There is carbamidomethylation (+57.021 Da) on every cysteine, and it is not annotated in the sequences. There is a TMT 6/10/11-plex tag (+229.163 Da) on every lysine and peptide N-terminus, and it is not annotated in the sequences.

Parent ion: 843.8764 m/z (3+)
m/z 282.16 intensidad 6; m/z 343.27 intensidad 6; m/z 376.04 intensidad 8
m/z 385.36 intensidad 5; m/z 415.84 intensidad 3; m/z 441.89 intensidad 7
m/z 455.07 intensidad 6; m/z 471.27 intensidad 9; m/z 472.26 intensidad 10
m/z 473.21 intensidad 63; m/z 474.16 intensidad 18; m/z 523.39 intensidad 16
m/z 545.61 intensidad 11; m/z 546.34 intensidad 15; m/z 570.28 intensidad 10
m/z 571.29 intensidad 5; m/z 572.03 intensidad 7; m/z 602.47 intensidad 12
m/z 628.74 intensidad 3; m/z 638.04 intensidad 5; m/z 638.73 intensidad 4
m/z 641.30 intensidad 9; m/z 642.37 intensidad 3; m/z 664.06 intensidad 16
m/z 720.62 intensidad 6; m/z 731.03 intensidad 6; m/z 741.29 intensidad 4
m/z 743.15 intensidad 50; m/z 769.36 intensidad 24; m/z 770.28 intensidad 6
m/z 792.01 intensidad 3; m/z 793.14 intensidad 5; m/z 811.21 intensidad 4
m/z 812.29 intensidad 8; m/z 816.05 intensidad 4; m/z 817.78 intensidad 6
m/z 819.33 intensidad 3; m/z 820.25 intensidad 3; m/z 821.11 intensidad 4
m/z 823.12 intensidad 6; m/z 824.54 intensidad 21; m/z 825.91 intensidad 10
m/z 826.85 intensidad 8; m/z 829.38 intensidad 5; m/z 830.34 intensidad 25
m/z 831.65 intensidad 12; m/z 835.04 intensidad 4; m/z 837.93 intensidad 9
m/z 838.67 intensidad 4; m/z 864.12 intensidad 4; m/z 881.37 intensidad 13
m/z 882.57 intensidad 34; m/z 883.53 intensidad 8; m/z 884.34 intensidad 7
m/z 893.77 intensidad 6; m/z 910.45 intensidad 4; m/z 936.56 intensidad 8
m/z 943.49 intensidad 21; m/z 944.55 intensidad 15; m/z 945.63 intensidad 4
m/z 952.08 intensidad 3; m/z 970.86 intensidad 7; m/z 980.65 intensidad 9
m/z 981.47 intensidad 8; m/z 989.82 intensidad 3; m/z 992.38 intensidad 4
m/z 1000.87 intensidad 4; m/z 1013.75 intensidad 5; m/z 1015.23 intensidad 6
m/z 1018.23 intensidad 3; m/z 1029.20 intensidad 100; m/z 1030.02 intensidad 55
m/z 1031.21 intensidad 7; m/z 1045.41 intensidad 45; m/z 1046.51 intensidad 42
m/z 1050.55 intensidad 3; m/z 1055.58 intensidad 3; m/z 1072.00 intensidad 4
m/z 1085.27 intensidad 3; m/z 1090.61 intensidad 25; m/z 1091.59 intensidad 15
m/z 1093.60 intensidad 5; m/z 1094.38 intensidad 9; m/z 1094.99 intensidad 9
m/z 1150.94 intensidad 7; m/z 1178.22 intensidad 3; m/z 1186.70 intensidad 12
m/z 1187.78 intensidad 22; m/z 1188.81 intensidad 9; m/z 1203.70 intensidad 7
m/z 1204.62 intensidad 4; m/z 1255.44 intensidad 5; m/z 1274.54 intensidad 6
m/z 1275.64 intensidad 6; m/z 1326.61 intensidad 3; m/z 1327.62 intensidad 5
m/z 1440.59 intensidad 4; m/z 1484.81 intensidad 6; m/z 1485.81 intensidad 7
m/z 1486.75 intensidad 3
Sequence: LQVAQLYPIAIFIKPK
Probability: 0.99
Molecular formula: C115[13C]12H208N23[15N]3O26 | Calculated monoisotopic mass: 2528.6067 Da | Error: +0.3 ppm | Share of listed intensity explained: 57% | Bonds covered: 12 of 15 | Neutral mass: 2528.607 Da
Annotated peaks: 343.27 -> b1, 471.27 -> b2, 472.26 -> y4^2, 473.21 -> y2, 474.16 -> y2+i, 523.39 -> b7^2, 570.28 -> b3, 602.47 -> y6^2, 641.30 -> b4, 642.37 -> b4+i, 664.06 -> b10^2, 743.15 -> y9^2, 769.36 -> b5, 770.28 -> b5+i, 824.54 -> y10^2, 830.34 -> y3, 837.93 -> parent-18^3, 881.37 -> y11^2, 882.57 -> b6, 883.53 -> b6+i, 943.49 -> y4, 944.55 -> y4+i, 980.65 -> y13^2, 1029.20 -> b14^2, 1045.41 -> b7, 1090.61 -> y5, 1091.59 -> y5+i, 1094.38 -> y15^2, 1186.70 -> y6-17, 1203.70 -> y6, 1204.62 -> y6+i, 1326.61 -> b10, 1484.81 -> y9

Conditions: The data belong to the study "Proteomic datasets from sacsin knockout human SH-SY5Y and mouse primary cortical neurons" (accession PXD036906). Species sampled: Mus musculus. Protease for the digest: trypsin. Fragment ions were generated by CID. Fragment m/z values are accurate only to about 0.5.